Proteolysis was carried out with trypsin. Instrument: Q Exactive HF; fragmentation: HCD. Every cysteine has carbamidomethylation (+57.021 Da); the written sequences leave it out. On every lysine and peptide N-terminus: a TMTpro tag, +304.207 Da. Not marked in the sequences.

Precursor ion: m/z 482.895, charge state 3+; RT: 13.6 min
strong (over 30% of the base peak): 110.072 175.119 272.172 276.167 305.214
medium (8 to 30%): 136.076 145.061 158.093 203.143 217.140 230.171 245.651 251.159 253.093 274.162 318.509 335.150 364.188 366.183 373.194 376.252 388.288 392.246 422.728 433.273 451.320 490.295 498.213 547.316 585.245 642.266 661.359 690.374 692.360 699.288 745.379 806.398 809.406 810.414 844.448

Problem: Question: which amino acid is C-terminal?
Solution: R (arginine).

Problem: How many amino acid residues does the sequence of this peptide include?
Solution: 12 residues long.

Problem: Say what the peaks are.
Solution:
175.119: y1+ +R
335.150: y2+ +C
498.213: y3+ +Y
585.245: y4+ +S
642.266: y5+ +G
699.288: y6+ +G
433.273: b1+ +Q
490.295: b2+ +G
547.316: b3+ +G
661.359: b5+ +GG
158.093: y1-NH3+
136.076: Y immonium
305.214: cleaved tag

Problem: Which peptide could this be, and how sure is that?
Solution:
1. QGGGGSGGSYCR (confidence 0.99)

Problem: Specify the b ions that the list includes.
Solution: b1, b2, b3 and b5.